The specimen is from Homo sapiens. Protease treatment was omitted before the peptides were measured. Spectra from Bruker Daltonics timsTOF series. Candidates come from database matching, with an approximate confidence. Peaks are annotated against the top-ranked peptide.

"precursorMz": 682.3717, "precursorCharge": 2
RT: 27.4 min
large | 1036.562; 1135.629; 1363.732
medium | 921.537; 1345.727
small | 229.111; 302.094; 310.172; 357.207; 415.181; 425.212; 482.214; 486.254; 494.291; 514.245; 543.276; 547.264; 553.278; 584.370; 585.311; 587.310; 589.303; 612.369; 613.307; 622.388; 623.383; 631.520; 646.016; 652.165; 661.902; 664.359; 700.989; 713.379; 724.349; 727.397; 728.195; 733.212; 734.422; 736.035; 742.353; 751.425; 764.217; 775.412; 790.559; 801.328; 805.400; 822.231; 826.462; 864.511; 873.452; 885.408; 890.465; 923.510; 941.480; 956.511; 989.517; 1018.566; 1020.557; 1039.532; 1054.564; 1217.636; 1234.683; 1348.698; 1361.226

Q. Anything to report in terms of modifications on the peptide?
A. Negative.

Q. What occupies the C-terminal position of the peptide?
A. Lysine, K.

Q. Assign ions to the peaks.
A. 310.172 (y2+), 494.291 (y4+), 622.388 (y5+), 751.425 (y6+), 864.511 (y7+), 921.537 (y8+), 1036.562 (y9+), 1135.629 (y10+), 1234.683 (y11+), 229.111 (b2+), 613.307 (b6+), 742.353 (b7+), 941.480 (b9+), 1054.564 (b10+), 1217.636 (b11+), 1018.566 (y9-H2O+), 482.214 (b5-H2O+), 724.349 (b7-H2O+), 585.311 (a6+), 1363.732 (prec+), 415.181 (internal DGLE), 623.383 (y5+ iso1)

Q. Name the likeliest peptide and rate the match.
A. EVVDGLEKAIYK 99%

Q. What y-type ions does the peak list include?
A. y2, y4, y5, y6, y7, y8, y9, y10 and y11.

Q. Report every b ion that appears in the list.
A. b2, b6, b7, b9, b10 and b11.